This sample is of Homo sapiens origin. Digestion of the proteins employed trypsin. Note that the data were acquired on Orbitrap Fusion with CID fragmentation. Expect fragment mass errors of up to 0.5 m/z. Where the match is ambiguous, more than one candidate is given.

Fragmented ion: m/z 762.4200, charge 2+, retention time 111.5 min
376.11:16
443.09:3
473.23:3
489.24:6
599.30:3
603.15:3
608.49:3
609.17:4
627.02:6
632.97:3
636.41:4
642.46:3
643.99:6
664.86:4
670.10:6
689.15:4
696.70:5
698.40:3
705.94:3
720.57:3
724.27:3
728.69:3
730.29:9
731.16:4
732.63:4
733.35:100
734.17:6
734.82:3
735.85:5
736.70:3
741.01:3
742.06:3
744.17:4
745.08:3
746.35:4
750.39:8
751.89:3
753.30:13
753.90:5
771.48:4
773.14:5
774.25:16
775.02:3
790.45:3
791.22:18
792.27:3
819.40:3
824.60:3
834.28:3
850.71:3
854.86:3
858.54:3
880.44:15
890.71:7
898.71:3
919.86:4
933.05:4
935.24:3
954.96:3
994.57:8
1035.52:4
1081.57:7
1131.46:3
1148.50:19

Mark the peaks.
376.11: y(1); 443.09: b(4); 489.24: y(2); 636.41: y(3); 733.35: y(4); 734.17: y(4) 13C; 753.30: prec-H2O²⁺; 773.14: b(7)-H2O; 774.25: b(7)-NH3; 791.22: b(7); 792.27: b(7) 13C; 880.44: y(5); 994.57: y(6); 1035.52: b(9); 1081.57: y(7); 1131.46: b(10)-NH3; 1148.50: b(10)

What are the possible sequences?
IAEESNFPFIK(tmt)
Confidence: very high

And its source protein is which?
Vesicle-fusing ATPase (NSF, P46459), residues 556 to 566.